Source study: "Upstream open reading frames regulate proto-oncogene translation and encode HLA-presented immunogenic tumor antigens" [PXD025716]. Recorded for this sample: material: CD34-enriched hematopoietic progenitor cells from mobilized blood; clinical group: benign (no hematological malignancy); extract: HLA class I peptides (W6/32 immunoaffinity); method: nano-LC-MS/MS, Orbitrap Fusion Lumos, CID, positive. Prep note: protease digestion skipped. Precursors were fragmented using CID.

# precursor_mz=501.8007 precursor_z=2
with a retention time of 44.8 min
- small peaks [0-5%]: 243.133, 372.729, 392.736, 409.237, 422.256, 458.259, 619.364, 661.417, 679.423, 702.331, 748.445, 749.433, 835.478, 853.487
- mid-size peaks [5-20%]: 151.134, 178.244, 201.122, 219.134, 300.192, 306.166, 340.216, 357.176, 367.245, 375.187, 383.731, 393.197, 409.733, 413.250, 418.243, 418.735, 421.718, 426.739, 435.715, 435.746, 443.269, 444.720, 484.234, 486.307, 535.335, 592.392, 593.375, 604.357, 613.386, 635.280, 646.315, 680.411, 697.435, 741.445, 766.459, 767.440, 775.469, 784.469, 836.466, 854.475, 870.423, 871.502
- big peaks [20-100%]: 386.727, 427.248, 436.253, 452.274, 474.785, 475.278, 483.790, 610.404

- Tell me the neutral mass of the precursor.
  First m/z − 1.00728, then × 2: 1001.587 Da.

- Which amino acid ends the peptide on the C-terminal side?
  L/I (leucine or isoleucine).

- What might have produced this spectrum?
  1. QVRLLSSSL	secure, 99%

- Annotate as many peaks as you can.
  427.248 = b8-H2O(2+); 436.253 = b8(2+); 610.404 = b5; 854.475 = b8-NH3; 219.134 = y2; 775.469 = y7; 784.469 = b7; 393.197 = y4; 697.435 = b6; 592.392 = b5-H2O; 767.440 = b7-NH3; 593.375 = b5-NH3; 375.187 = y4-H2O; 680.411 = b6-NH3; 383.731 = b7-H2O(2+); 306.166 = y3; 201.122 = y2-H2O; 340.216 = b6-H2O(2+); 871.502 = b8; 766.459 = b7-H2O; 853.487 = b8-H2O; 679.423 = b6-H2O; 619.364 = y6; 392.736 = b7(2+)

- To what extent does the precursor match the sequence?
  Calculation gives m/z 501.8007, hence an error of -0.1 ppm.

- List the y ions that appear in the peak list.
  y2, y3, y4, y6 and y7.